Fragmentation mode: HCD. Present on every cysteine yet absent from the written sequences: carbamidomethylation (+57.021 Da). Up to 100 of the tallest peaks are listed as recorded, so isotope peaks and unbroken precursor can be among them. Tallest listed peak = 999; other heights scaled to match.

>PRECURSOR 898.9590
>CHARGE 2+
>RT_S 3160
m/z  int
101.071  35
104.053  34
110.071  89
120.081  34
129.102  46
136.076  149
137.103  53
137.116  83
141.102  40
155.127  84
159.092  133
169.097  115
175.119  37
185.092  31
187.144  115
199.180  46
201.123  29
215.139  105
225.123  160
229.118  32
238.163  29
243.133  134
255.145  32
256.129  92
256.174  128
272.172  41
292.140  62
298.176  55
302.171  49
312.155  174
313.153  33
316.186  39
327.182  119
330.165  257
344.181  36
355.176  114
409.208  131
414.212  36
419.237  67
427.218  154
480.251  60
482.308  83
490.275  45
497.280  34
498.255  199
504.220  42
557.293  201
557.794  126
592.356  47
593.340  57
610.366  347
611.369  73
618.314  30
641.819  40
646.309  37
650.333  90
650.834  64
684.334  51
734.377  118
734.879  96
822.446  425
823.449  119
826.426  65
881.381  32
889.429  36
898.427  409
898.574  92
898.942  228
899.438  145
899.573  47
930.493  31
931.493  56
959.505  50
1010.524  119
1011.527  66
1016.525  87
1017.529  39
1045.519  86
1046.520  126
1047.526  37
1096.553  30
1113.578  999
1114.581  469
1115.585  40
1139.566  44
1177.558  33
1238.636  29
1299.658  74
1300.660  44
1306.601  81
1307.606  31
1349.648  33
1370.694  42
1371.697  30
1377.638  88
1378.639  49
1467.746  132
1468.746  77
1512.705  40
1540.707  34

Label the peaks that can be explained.
175.119 = y1 +R; 272.172 = y2 +P; 482.308 = y4 +PL; 610.366 = y5 +Q; 822.446 = y7 +PD; 959.505 = y8 +H; 480.251 = y8(2+); 1016.525 = y9 +G; 1113.578 = y10 +P; 557.293 = y10(2+); 1299.658 = y11 +W; 650.333 = y11(2+); 1370.694 = y12 +A; 1467.746 = y13 +P; 734.377 = y13(2+); 243.133 = b2 +[Acetyl]-SL; 330.165 = b3 +S; 427.218 = b4 +P; 498.255 = b5 +A; 684.334 = b6 +W; 255.145 = y2-NH3; 593.340 = y5-NH3; 1096.553 = y10-NH3; 641.819 = y11-NH3(2+); 225.123 = b2-H2O; 312.155 = b3-H2O; 409.208 = b4-H2O; 215.139 = a2; 302.171 = a3; 141.102 = int(PA-CO); 169.097 = int(PA); 185.092 = int(SP); 201.123 = int(LS); 256.129 = int(SPA); 292.140 = int(PGH); 298.176 = int(LSP); 355.176 = int(PAW); 504.220 = int(PGHPD); 646.309 = int(PAWPGH); 101.071 = immonium Q; 110.071 = immonium H; 159.092 = immonium W; 557.794 = y10(2+) 13C; 611.369 = y5 13C; 650.834 = y11(2+) 13C; 734.879 = y13(2+) 13C; 823.449 = y7 13C; 1017.529 = y9 13C; 1114.581 = y10 13C; 1115.585 = y10 13C2; 1300.660 = y11 13C; 1371.697 = y12 13C; 1468.746 = y13 13C

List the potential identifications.
[Acetyl]-SLSPAWPGHPDQPLPR
Assignment confidence: 0.99

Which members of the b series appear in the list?
b2, b3, b4, b5 and b6.

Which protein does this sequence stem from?
Espin-like protein (ESPNL, Q6ZVH7), residues 370 to 385.